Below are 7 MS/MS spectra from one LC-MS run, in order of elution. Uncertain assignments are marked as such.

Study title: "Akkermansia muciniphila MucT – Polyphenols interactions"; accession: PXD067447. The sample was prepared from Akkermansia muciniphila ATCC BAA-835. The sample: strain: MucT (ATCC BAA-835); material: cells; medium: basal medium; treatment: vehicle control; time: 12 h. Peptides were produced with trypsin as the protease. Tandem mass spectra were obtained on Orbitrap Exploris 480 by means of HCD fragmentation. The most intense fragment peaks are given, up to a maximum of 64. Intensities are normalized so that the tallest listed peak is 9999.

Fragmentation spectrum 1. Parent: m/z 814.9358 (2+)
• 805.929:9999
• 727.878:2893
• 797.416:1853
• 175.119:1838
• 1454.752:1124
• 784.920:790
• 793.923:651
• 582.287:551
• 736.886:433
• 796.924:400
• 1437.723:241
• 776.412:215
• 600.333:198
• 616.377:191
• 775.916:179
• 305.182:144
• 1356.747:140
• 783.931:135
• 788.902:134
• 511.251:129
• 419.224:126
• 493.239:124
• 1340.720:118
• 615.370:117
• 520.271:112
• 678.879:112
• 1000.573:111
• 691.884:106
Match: FLREQGLRPQNDR - 0.60
Matched peaks:
• 805.929:9999 <precursor-H2O++>
• 727.878:2893 <b12++>
• 797.416:1853 <none>
• 175.119:1838 <y1>
• 1454.752:1124 <b12>
• 784.920:790 <none>
• 793.923:651 <none>
• 582.287:551 <none>
• 736.886:433 <none>
• 796.924:400 <none>
• 1437.723:241 <b12-NH3>
• 776.412:215 <none>
• 600.333:198 <none>
• 616.377:191 <none>
• 775.916:179 <none>
• 305.182:144 <none>
• 1356.747:140 <none>
• 783.931:135 <none>
• 788.902:134 <none>
• 511.251:129 <none>
• 419.224:126 <none>
• 493.239:124 <none>
• 1340.720:118 <none>
• 615.370:117 <none>
• 520.271:112 <none>
• 678.879:112 <none>
• 1000.573:111 <b8>
• 691.884:106 <none>

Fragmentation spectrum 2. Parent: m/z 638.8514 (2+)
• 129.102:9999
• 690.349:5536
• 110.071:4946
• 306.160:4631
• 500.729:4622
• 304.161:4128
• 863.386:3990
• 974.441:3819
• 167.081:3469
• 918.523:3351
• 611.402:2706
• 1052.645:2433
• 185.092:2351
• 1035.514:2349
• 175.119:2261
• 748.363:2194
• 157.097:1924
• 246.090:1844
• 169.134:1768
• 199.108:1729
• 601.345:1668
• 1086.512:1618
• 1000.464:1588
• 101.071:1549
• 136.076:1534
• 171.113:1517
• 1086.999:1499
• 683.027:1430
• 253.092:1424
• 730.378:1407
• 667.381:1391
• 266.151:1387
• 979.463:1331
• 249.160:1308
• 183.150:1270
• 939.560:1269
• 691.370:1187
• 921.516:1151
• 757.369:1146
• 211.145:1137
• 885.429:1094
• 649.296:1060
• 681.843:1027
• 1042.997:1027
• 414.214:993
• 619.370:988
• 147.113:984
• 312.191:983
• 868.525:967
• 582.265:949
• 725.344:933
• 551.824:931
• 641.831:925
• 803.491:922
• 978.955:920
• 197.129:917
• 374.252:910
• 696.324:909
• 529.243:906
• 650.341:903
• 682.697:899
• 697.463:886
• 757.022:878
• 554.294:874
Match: ACAIDLAVKGTSK - 0.90
Theoretical neutral mass: 1275.6857 Da | Matched intensity: 16% | Protein's organism: Akkermansia muciniphila
Matched peaks:
• 129.102:9999 <y1-H2O>
• 690.349:5536 <none>
• 110.071:4946 <none>
• 306.160:4631 <none>
• 500.729:4622 <none>
• 304.161:4128 <none>
• 863.386:3990 <none>
• 974.441:3819 <none>
• 167.081:3469 <none>
• 918.523:3351 <y9>
• 611.402:2706 <none>
• 1052.645:2433 <none>
• 185.092:2351 <none>
• 1035.514:2349 <none>
• 175.119:2261 <none>
• 748.363:2194 <none>
• 157.097:1924 <none>
• 246.090:1844 <b3>
• 169.134:1768 <none>
• 199.108:1729 <none>
• 601.345:1668 <none>
• 1086.512:1618 <none>
• 1000.464:1588 <none>
• 101.071:1549 <none>
• 136.076:1534 <none>
• 171.113:1517 <none>
• 1086.999:1499 <none>
• 683.027:1430 <none>
• 253.092:1424 <none>
• 730.378:1407 <none>
• 667.381:1391 <none>
• 266.151:1387 <none>
• 979.463:1331 <none>
• 249.160:1308 <none>
• 183.150:1270 <none>
• 939.560:1269 <none>
• 691.370:1187 <none>
• 921.516:1151 <none>
• 757.369:1146 <none>
• 211.145:1137 <none>
• 885.429:1094 <none>
• 649.296:1060 <none>
• 681.843:1027 <none>
• 1042.997:1027 <none>
• 414.214:993 <none>
• 619.370:988 <y6>
• 147.113:984 <y1>
• 312.191:983 <none>
• 868.525:967 <none>
• 582.265:949 <none>
• 725.344:933 <none>
• 551.824:931 <y11++>
• 641.831:925 <none>
• 803.491:922 <y8>
• 978.955:920 <none>
• 197.129:917 <none>
• 374.252:910 <none>
• 696.324:909 <none>
• 529.243:906 <none>
• 650.341:903 <none>
• 682.697:899 <none>
• 697.463:886 <none>
• 757.022:878 <none>
• 554.294:874 <none>
Apparently also in the isolation window: LYHDVVEDMR, 2+, precursor 638.80. Ions: y1 175.12, y2 306.16, b3 414.21, y5 649.30, y6 748.36, y7 863.39

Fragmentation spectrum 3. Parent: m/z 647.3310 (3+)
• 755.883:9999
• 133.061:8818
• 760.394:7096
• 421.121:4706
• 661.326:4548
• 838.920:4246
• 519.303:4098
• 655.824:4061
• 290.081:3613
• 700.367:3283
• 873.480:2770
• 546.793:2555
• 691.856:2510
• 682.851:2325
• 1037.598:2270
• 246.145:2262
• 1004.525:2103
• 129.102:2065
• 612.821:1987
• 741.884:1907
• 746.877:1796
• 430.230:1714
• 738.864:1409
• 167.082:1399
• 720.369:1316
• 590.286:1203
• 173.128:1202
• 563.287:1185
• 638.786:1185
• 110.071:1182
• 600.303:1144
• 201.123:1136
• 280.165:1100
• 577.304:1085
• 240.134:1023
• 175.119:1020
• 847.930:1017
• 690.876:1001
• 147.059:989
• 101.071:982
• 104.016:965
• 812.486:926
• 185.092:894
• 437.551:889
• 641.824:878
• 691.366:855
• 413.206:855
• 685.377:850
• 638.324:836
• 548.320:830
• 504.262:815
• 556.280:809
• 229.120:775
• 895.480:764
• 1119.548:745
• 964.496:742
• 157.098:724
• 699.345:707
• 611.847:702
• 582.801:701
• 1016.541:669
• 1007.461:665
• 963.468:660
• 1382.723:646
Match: LSPLHHIMSHASAQPSLN - 0.99
Theoretical neutral mass: 1938.9734 Da | Matched intensity: 42% | Protein's organism: Akkermansia muciniphila
Matched peaks:
• 755.883:9999 <b14++>
• 133.061:8818 <y1>
• 760.394:7096 <none>
• 421.121:4706 <none>
• 661.326:4548 <none>
• 838.920:4246 <b16-H2O++>
• 519.303:4098 <none>
• 655.824:4061 <none>
• 290.081:3613 <none>
• 700.367:3283 <none>
• 873.480:2770 <none>
• 546.793:2555 <none>
• 691.856:2510 <b13++>
• 682.851:2325 <b13-H2O++>
• 1037.598:2270 <none>
• 246.145:2262 <y2>
• 1004.525:2103 <none>
• 129.102:2065 <none>
• 612.821:1987 <b11++>
• 741.884:1907 <none>
• 746.877:1796 <b14-H2O++>
• 430.230:1714 <y4>
• 738.864:1409 <none>
• 167.082:1399 <int(SP-H2O)>
• 720.369:1316 <none>
• 590.286:1203 <none>
• 173.128:1202 <a2>
• 563.287:1185 <none>
• 638.786:1185 <none>
• 110.071:1182 <H immonium>
• 600.303:1144 <none>
• 201.123:1136 <b2>
• 280.165:1100 <b3-H2O>
• 577.304:1085 <b10++>
• 240.134:1023 <none>
• 175.119:1020 <none>
• 847.930:1017 <b16++>
• 690.876:1001 <none>
• 147.059:989 <none>
• 101.071:982 <Q immonium>
• 104.016:965 <none>
• 812.486:926 <none>
• 185.092:894 <int(SP)>
• 437.551:889 <none>
• 641.824:878 <none>
• 691.366:855 <none>
• 413.206:855 <y4-NH3>
• 685.377:850 <b6>
• 638.324:836 <none>
• 548.320:830 <b5>
• 504.262:815 <none>
• 556.280:809 <none>
• 229.120:775 <y2-NH3>
• 895.480:764 <none>
• 1119.548:745 <none>
• 964.496:742 <none>
• 157.098:724 <int(SP-CO)>
• 699.345:707 <none>
• 611.847:702 <none>
• 582.801:701 <none>
• 1016.541:669 <b9>
• 1007.461:665 <none>
• 963.468:660 <none>
• 1382.723:646 <none>

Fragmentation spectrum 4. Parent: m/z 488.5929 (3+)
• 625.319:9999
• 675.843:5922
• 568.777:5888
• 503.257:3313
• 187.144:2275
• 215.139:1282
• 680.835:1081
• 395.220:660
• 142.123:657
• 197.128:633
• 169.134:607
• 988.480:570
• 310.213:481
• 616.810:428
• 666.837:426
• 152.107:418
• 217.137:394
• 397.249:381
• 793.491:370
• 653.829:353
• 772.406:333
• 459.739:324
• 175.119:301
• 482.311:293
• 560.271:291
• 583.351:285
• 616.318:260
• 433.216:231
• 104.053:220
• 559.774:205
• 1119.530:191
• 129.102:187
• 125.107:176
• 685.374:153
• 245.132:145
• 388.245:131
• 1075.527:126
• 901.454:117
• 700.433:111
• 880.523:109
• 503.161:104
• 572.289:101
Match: LTLMSESLRNSGR - 0.99
Theoretical neutral mass: 1462.7562 Da | Matched intensity: 85% | Protein's organism: Akkermansia muciniphila
Matched peaks:
• 625.319:9999 <y11++>
• 675.843:5922 <y12++>
• 568.777:5888 <y10++>
• 503.257:3313 <y9++>
• 187.144:2275 <a2>
• 215.139:1282 <b2>
• 680.835:1081 <none>
• 395.220:660 <y7++>
• 142.123:657 <none>
• 197.128:633 <b2-H2O>
• 169.134:607 <none>
• 988.480:570 <y9-NH3>
• 310.213:481 <b3-H2O>
• 616.810:428 <none>
• 666.837:426 <y12-H2O++>
• 152.107:418 <none>
• 217.137:394 <int(LM-CO)>
• 397.249:381 <none>
• 793.491:370 <none>
• 653.829:353 <none>
• 772.406:333 <y7-NH3>
• 459.739:324 <y8++>
• 175.119:301 <y1>
• 482.311:293 <none>
• 560.271:291 <none>
• 583.351:285 <none>
• 616.318:260 <y11-H2O++>
• 433.216:231 <y4>
• 104.053:220 <M immonium>
• 559.774:205 <y10-H2O++>
• 1119.530:191 <y10-NH3>
• 129.102:187 <none>
• 125.107:176 <none>
• 685.374:153 <y6-NH3>
• 245.132:145 <int(LM)>
• 388.245:131 <none>
• 1075.527:126 <none>
• 901.454:117 <y8-NH3>
• 700.433:111 <none>
• 880.523:109 <none>
• 503.161:104 <none>
• 572.289:101 <y5-NH3>

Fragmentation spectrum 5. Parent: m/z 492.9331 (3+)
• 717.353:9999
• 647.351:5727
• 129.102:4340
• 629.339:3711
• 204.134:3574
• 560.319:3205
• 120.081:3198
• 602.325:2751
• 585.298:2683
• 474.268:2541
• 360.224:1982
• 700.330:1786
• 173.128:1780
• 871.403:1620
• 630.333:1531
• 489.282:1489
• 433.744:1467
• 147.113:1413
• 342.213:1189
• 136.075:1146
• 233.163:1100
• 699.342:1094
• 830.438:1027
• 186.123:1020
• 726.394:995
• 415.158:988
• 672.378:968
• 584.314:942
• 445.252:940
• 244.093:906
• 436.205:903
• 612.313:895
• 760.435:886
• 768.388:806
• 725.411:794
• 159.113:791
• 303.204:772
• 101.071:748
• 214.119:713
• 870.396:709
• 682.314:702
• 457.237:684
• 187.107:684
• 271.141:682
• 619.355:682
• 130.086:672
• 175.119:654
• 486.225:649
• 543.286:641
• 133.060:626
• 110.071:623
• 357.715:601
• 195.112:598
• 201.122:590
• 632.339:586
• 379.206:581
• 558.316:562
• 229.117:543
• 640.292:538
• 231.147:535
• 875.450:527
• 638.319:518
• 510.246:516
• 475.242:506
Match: KNVFASIDQNGVGK - 0.99
Theoretical neutral mass: 1475.7732 Da | Matched intensity: 71% | Protein's organism: Akkermansia muciniphila
Matched peaks:
• 717.353:9999 <y7>
• 647.351:5727 <b6>
• 129.102:4340 <y1-H2O>
• 629.339:3711 <b6-H2O>
• 204.134:3574 <y2>
• 560.319:3205 <b5>
• 120.081:3198 <F immonium>
• 602.325:2751 <y6>
• 585.298:2683 <y6-NH3>
• 474.268:2541 <y5>
• 360.224:1982 <y4>
• 700.330:1786 <y7-NH3>
• 173.128:1780 <int(SI-CO)>
• 871.403:1620 <none>
• 630.333:1531 <none>
• 489.282:1489 <b4>
• 433.744:1467 <none>
• 147.113:1413 <y1>
• 342.213:1189 <b3>
• 136.075:1146 <none>
• 233.163:1100 <none>
• 699.342:1094 <y7-H2O>
• 830.438:1027 <y8>
• 186.123:1020 <y2-H2O>
• 726.394:995 <none>
• 415.158:988 <int(DQNG)>
• 672.378:968 <none>
• 584.314:942 <none>
• 445.252:940 <none>
• 244.093:906 <int(DQ)>
• 436.205:903 <none>
• 612.313:895 <none>
• 760.435:886 <b7>
• 768.388:806 <none>
• 725.411:794 <none>
• 159.113:791 <none>
• 303.204:772 <y3>
• 101.071:748 <Q immonium>
• 214.119:713 <int(NV)>
• 870.396:709 <none>
• 682.314:702 <none>
• 457.237:684 <y5-NH3>
• 187.107:684 <y2-NH3>
• 271.141:682 <int(NGV)>
• 619.355:682 <a6>
• 130.086:672 <y1-NH3>
• 175.119:654 <none>
• 486.225:649 <none>
• 543.286:641 <none>
• 133.060:626 <none>
• 110.071:623 <none>
• 357.715:601 <none>
• 195.112:598 <none>
• 201.122:590 <int(SI)>
• 632.339:586 <none>
• 379.206:581 <none>
• 558.316:562 <none>
• 229.117:543 <int(ID)>
• 640.292:538 <none>
• 231.147:535 <none>
• 875.450:527 <none>
• 638.319:518 <none>
• 510.246:516 <none>
• 475.242:506 <none>

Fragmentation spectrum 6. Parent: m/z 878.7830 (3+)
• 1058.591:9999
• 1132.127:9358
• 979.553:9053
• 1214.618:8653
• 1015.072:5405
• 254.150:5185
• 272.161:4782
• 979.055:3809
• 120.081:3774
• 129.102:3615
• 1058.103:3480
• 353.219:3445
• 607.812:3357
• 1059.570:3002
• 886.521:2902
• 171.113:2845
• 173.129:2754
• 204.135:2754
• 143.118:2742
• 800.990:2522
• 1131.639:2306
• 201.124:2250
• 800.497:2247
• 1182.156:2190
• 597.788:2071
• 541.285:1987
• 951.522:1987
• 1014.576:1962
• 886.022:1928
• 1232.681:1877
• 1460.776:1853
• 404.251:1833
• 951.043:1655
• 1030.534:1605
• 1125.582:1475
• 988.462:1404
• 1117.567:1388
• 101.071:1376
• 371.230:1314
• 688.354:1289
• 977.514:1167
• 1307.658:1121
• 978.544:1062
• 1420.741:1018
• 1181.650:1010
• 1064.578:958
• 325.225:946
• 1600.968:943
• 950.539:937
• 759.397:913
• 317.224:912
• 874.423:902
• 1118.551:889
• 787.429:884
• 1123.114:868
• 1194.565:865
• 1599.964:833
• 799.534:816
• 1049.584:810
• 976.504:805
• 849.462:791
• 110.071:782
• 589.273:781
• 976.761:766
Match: GGVLHQGSIQNCLLPSGWDELLAAR - 0.90
Theoretical neutral mass: 2633.3384 Da | Matched intensity: 18% | Protein's organism: Akkermansia muciniphila
Matched peaks:
• 1058.591:9999 <none>
• 1132.127:9358 <none>
• 979.553:9053 <none>
• 1214.618:8653 <y11>
• 1015.072:5405 <none>
• 254.150:5185 <none>
• 272.161:4782 <none>
• 979.055:3809 <none>
• 120.081:3774 <none>
• 129.102:3615 <none>
• 1058.103:3480 <none>
• 353.219:3445 <none>
• 607.812:3357 <y11++>
• 1059.570:3002 <none>
• 886.521:2902 <none>
• 171.113:2845 <none>
• 173.129:2754 <none>
• 204.135:2754 <none>
• 143.118:2742 <none>
• 800.990:2522 <none>
• 1131.639:2306 <none>
• 201.124:2250 <none>
• 800.497:2247 <none>
• 1182.156:2190 <none>
• 597.788:2071 <b12++>
• 541.285:1987 <none>
• 951.522:1987 <none>
• 1014.576:1962 <none>
• 886.022:1928 <none>
• 1232.681:1877 <none>
• 1460.776:1853 <none>
• 404.251:1833 <none>
• 951.043:1655 <none>
• 1030.534:1605 <y9>
• 1125.582:1475 <none>
• 988.462:1404 <none>
• 1117.567:1388 <y10>
• 101.071:1376 <Q immonium>
• 371.230:1314 <none>
• 688.354:1289 <none>
• 977.514:1167 <b10>
• 1307.658:1121 <b13>
• 978.544:1062 <none>
• 1420.741:1018 <b14>
• 1181.650:1010 <none>
• 1064.578:958 <none>
• 325.225:946 <none>
• 1600.968:943 <none>
• 950.539:937 <none>
• 759.397:913 <b15++>
• 317.224:912 <none>
• 874.423:902 <none>
• 1118.551:889 <none>
• 787.429:884 <y7>
• 1123.114:868 <none>
• 1194.565:865 <b12>
• 1599.964:833 <none>
• 799.534:816 <none>
• 1049.584:810 <none>
• 976.504:805 <none>
• 849.462:791 <b9>
• 110.071:782 <H immonium>
• 589.273:781 <b12-NH3++>
• 976.761:766 <none>

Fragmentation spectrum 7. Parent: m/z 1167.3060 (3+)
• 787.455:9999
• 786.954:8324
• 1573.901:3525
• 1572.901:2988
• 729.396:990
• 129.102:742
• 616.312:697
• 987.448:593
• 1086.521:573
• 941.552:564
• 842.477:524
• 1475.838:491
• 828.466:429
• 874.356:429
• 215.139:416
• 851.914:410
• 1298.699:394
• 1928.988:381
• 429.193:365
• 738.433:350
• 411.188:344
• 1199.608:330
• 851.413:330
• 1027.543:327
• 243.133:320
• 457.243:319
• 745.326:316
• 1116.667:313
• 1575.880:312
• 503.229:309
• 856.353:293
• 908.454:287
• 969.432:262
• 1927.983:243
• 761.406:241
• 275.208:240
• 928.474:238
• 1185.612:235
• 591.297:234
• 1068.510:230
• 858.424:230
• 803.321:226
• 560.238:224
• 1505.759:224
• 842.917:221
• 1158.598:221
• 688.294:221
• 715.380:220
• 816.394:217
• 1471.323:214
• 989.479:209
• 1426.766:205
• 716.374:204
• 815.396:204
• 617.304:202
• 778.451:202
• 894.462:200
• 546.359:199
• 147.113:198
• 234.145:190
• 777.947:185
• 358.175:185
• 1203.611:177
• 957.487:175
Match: ELADMGADAIVIKDMAGLIPPYVTQELVSALKK - 0.85; ELADMGADAIVIKDMAGLIPPYVTNELVTALKK - 0.05
Theoretical neutral mass: 3498.8718 Da | Matched intensity: 79% | Protein's organism: Akkermansia muciniphila
Matched peaks (first sequence):
• 787.455:9999 <y14++ isotope>
• 786.954:8324 <y14++>
• 1573.901:3525 <y14 isotope>
• 1572.901:2988 <y14>
• 729.396:990 <none>
• 129.102:742 <y1-H2O>
• 616.312:697 <none>
• 987.448:593 <b10>
• 1086.521:573 <b11>
• 941.552:564 <none>
• 842.477:524 <none>
• 1475.838:491 <y13>
• 828.466:429 <none>
• 874.356:429 <b9>
• 215.139:416 <a2>
• 851.914:410 <b17++ isotope>
• 1298.699:394 <none>
• 1928.988:381 <b19 isotope>
• 429.193:365 <b4>
• 738.433:350 <y13++>
• 411.188:344 <b4-H2O>
• 1199.608:330 <b12>
• 851.413:330 <b17++>
• 1027.543:327 <none>
• 243.133:320 <b2>
• 457.243:319 <int(PPYV)>
• 745.326:316 <none>
• 1116.667:313 <y10>
• 1575.880:312 <none>
• 503.229:309 <none>
• 856.353:293 <b9-H2O>
• 908.454:287 <none>
• 969.432:262 <b10-H2O>
• 1927.983:243 <b19>
• 761.406:241 <none>
• 275.208:240 <y2>
• 928.474:238 <none>
• 1185.612:235 <none>
• 591.297:234 <none>
• 1068.510:230 <b11-H2O>
• 858.424:230 <none>
• 803.321:226 <b8>
• 560.238:224 <b5>
• 1505.759:224 <none>
• 842.917:221 <none>
• 1158.598:221 <none>
• 688.294:221 <b7>
• 715.380:220 <none>
• 816.394:217 <none>
• 1471.323:214 <none>
• 989.479:209 <none>
• 1426.766:205 <none>
• 716.374:204 <none>
• 815.396:204 <none>
• 617.304:202 <none>
• 778.451:202 <y14-NH3++>
• 894.462:200 <none>
• 546.359:199 <y5>
• 147.113:198 <y1>
• 234.145:190 <none>
• 777.947:185 <y14-H2O++>
• 358.175:185 <int(PPY)>
• 1203.611:177 <none>
• 957.487:175 <none>